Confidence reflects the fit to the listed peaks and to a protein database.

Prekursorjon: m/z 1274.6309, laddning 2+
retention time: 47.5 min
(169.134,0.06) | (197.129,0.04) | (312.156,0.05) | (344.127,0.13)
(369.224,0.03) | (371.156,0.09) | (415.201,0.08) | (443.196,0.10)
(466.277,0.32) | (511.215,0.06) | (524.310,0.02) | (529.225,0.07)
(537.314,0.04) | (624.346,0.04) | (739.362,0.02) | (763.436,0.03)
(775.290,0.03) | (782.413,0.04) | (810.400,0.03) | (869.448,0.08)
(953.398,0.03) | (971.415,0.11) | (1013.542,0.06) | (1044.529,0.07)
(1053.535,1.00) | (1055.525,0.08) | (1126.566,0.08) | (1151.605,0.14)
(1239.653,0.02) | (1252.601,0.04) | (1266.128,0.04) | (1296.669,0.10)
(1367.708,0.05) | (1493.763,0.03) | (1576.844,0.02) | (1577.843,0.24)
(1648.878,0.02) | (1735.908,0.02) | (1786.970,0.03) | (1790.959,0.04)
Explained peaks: y3 +PPR at 369.224, y4 +P at 466.277, y5 +A at 537.314, y6 +S at 624.346, y8 +SA at 782.413, y9 +S at 869.448, y10 +W at 1055.525, y11 +A at 1126.566, y12 +L at 1239.653, y13 +G at 1296.669, y14 +A at 1367.708, y16 +PL at 1577.843, y17 +A at 1648.878, y18 +S at 1735.908, y22++ at 1053.535, y24++ +PV at 1151.605, b3 +MDP at 344.127, b4 +V at 443.196, b10 at 971.415, y22-H2O++ at 1044.529, b10-H2O at 953.398, a4 at 415.201, int. PV-CO at 169.134, int. PV at 197.129, int. DPV at 312.156, int. PGTD at 371.156, int. PGTDSA at 529.225
Hits:
- MDPVPGTDSAPLAGLAWSSASAPPPR: confident, 99%
Modifications: none
Formula: C112H174N30O36S
Mass error: +1.8 ppm
Cleavages seen: 17 of 25
Measured neutral mass: 2547.247 Da
Order not shown by the fragments: M1-D2, P5-D8, P11-L12, S19-A20, P24-R26

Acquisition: Sample details: run type: standard. The method of fragmentation was HCD. Origin: chemical peptide synthesis.